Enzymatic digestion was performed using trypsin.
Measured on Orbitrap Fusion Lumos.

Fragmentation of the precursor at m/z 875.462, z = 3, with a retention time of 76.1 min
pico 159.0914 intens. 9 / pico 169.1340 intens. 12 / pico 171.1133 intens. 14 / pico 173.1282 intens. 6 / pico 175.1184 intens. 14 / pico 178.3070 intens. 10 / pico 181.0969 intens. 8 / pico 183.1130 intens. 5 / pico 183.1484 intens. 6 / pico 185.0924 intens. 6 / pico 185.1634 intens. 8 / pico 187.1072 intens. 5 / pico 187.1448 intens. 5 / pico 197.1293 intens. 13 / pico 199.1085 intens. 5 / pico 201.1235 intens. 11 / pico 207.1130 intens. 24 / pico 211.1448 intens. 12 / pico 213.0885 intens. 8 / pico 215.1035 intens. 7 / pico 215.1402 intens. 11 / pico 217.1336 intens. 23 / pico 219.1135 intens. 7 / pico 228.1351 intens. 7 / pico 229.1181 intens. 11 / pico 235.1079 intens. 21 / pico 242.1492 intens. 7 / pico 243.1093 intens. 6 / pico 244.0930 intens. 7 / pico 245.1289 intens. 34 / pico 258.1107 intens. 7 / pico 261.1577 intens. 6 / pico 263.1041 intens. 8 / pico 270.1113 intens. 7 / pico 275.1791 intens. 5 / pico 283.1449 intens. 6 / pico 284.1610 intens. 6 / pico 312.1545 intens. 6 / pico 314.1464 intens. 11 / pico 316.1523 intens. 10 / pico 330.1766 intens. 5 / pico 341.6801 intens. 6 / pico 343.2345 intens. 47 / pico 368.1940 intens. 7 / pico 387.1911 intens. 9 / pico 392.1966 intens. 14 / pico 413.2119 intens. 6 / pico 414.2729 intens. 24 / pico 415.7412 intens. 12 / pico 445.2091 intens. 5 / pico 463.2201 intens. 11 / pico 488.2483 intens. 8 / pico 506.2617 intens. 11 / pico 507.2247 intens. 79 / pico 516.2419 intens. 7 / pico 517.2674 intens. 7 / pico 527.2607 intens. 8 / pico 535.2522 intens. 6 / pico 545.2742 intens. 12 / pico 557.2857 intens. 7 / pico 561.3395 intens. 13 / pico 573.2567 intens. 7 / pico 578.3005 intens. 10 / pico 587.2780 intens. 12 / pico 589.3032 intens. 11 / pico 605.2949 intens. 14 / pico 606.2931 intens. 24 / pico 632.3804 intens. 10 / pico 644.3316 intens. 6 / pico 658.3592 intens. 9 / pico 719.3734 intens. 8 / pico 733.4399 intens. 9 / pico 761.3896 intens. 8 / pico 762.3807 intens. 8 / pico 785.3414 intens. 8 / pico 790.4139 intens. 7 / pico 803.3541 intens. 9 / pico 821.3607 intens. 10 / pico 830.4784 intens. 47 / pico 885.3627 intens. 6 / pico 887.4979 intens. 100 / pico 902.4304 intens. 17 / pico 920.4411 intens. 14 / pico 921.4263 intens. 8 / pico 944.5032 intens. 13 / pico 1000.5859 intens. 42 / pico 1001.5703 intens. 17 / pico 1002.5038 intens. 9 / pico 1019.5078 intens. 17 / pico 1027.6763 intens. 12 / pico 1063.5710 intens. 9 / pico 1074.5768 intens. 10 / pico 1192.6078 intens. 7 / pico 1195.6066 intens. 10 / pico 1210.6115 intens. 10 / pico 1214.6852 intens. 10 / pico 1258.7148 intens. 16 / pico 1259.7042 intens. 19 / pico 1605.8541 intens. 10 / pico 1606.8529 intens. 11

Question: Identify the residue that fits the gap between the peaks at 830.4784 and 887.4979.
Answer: With a residue mass of 57.0215, glycine (G) matches the gap of 57.0195.

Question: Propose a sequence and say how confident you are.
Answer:
- SFLDAASEVVPFFDVLGPTAFAPVK (very high)

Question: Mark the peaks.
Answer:
207.1130	a2
235.1079	b2
258.1107	DAA internal
316.1523	SEV internal
330.1766	b3-H2O
343.2345	y3
387.1911	ASEV internal
392.1966	PFF internal
414.2729	y4
415.7412	y8++
445.2091	b4-H2O
463.2201	b4
488.2483	PTAFA internal
507.2247	PFFD internal
516.2419	b5-H2O
561.3395	y5
587.2780	b6-H2O
605.2949	b6
606.2931	PFFDV internal
632.3804	y6
719.3734	PFFDVL internal
803.3541	b8-H2O
821.3607	b8
830.4784	y8
887.4979	y9
902.4304	b9-H2O
920.4411	b9
1000.5859	y10
1019.5078	b10
1214.6852	y12
1605.8541	y15
1606.8529	y15 isotope